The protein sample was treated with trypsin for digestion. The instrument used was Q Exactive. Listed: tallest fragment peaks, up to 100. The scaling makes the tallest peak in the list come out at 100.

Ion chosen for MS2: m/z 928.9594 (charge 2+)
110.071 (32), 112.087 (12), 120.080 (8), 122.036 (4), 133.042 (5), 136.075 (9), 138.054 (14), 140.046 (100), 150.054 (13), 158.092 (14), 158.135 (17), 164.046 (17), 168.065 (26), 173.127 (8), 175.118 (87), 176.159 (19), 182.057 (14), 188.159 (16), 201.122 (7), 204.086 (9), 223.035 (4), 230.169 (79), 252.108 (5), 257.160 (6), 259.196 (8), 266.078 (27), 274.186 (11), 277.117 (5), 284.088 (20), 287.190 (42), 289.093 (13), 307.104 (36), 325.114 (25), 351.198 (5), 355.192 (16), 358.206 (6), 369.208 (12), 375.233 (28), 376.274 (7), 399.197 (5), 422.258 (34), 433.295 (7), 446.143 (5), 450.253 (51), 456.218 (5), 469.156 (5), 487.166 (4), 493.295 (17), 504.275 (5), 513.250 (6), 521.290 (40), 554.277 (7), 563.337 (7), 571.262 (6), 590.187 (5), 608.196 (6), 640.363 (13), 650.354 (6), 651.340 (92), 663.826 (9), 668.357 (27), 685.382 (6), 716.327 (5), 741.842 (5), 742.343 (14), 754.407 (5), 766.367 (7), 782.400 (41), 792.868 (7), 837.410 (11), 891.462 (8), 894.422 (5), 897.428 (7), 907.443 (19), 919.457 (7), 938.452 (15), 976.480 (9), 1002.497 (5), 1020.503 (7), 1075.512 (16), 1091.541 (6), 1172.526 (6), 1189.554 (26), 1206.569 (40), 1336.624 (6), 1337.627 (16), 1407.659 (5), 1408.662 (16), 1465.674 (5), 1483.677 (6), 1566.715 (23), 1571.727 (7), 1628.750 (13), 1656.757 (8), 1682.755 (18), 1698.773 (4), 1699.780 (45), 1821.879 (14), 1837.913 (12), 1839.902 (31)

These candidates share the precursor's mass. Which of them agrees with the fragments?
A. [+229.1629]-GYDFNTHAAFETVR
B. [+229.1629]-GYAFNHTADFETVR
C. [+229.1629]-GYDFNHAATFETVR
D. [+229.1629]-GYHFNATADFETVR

Candidate B.

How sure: 99%
Fragment ions: {"110.071": "imm H", "112.087": "imm R-NH3", "120.080": "imm F", "136.075": "imm Y", "158.092": "y1-NH3+", "173.127": "TV-CO internal", "175.118": "y1+", "201.122": "TV internal", "230.169": "tag ion", "252.108": "NH internal", "257.160": "y2-NH3+", "259.196": "a1+", "274.186": "y2+", "277.117": "FE internal", "287.190": "b1+", "358.206": "y3-NH3+", "375.233": "y3+", "422.258": "a2+", "450.253": "b2+", "493.295": "a3+", "504.275": "y4+", "521.290": "b3+", "640.363": "a4+", "651.340": "y5+", "668.357": "b4+", "741.842": "b11++", "754.407": "a5+", "766.367": "y6+", "782.400": "b5+", "837.410": "y7+", "891.462": "a6+", "919.457": "b6+", "938.452": "y8+", "1002.497": "b7-H2O+", "1020.503": "b7+", "1075.512": "y9+", "1091.541": "b8+", "1172.526": "y10-NH3+", "1189.554": "y10+", "1206.569": "b9+", "1336.624": "y11+", "1407.659": "y12+"}